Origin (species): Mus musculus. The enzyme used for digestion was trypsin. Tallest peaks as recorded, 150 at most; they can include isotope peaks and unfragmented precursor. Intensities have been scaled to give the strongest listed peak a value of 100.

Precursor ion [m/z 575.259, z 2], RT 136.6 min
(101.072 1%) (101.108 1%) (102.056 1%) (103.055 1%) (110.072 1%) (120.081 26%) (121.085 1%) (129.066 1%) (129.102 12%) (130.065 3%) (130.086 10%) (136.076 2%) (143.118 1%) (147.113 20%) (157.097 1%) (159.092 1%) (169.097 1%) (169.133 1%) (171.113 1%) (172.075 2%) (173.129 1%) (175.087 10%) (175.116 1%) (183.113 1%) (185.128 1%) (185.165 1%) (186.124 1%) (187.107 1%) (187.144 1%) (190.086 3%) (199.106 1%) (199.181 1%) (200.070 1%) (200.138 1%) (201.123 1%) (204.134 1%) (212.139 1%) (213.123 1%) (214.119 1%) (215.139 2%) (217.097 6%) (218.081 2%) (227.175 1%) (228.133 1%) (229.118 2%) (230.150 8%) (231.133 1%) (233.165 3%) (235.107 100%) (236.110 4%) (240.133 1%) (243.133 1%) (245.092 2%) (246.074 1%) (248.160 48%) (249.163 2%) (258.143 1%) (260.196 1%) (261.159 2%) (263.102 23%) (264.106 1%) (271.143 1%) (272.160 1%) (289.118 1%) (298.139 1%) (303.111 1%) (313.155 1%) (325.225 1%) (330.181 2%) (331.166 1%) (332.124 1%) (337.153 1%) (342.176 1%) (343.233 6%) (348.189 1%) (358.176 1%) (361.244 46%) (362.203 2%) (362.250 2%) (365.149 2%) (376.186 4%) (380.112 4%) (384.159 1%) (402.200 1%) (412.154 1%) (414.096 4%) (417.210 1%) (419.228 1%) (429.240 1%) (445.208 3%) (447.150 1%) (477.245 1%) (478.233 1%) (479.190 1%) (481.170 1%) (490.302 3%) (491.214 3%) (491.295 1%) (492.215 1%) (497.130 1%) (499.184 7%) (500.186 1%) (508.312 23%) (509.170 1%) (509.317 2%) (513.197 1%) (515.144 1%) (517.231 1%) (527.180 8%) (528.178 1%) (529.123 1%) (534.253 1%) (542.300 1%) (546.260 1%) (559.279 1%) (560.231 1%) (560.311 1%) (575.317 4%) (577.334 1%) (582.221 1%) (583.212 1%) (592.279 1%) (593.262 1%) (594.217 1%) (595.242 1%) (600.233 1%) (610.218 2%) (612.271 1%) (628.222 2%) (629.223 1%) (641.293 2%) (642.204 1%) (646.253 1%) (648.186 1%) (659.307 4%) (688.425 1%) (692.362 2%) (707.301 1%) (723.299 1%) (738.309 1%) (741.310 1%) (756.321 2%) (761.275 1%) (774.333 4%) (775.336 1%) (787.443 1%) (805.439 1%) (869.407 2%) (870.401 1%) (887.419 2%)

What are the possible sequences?
  DFIDC[Trioxidation]FLTK, probability 90%

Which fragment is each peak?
[(101.108, "imm. K"), (120.081, "imm. F"), (121.085, "imm. F M+1"), (129.102, "y1-H2O"), (130.086, "y1-NH3"), (147.113, "y1"), (187.144, "internal LT-CO"), (201.123, "internal ID-CO"), (215.139, "internal LT"), (229.118, "internal ID"), (230.150, "y2-H2O"), (231.133, "y2-NH3"), (233.165, "internal FI-CO"), (235.107, "a2"), (236.110, "a2 M+1"), (245.092, "b2-H2O"), (248.160, "y2"), (249.163, "y2 M+1"), (261.159, "internal FI"), (263.102, "b2"), (264.106, "b2 M+1"), (343.233, "y3-H2O"), (348.189, "a3"), (358.176, "b3-H2O"), (361.244, "y3"), (362.250, "y3 M+1"), (376.186, "b3"), (380.112, "internal IDC[Trioxidation]"), (412.154, "internal C[Trioxidation]FL"), (414.096, "internal DC[Trioxidation]F"), (490.302, "y4-H2O"), (491.214, "b4"), (492.215, "b4 M+1"), (508.312, "y4"), (509.317, "y4 M+1"), (513.197, "internal C[Trioxidation]FLT"), (527.180, "internal FIDC[Trioxidation]"), (641.293, "y5-H2O"), (642.204, "b5"), (659.307, "y5"), (756.321, "y6-H2O"), (774.333, "y6"), (775.336, "y6 M+1"), (869.407, "y7-H2O"), (887.419, "y7")]

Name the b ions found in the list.
b2, b3, b4 and b5.